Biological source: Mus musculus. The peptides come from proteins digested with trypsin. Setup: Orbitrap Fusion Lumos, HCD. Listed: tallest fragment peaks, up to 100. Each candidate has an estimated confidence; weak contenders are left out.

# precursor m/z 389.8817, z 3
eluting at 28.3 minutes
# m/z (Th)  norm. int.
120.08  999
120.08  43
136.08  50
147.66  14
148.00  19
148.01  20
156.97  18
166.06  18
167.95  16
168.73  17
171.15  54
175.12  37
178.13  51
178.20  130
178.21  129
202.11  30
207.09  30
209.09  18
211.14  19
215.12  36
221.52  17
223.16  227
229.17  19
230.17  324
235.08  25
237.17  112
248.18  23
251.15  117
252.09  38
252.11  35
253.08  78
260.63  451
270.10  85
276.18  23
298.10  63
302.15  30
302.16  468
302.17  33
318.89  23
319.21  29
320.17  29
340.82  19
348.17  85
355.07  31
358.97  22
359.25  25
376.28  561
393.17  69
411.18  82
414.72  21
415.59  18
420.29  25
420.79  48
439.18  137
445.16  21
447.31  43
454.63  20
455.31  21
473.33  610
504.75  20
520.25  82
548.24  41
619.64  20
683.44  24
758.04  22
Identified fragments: 120.08: imm F | 223.16: a2+ | 230.17: tag ion | 237.17: y2++ | 251.15: b2+ | 270.10: C(+57.02)H-CO internal | 298.10: C(+57.02)H internal | 359.25: y1-NH3+ | 376.28: y1+ | 393.17: b3-H2O+ | 411.18: b3+ | 445.16: C(+57.02)HF internal | 455.31: y2-H2O+ | 473.33: y2+ | 520.25: a4+ | 548.24: b4+
Possible identities: {"HIC(+57.02)HFPK(+229.16)": "95%"}
Modified residues: carbamidomethylation on C3 and a TMT 6/10/11-plex tag on K7
Calculated monoisotopic mass: 1166.6222 Da
Precursor mass error: +0.9 ppm
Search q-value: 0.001
Source protein: Dipeptidyl peptidase 4 (Dpp4, P28843)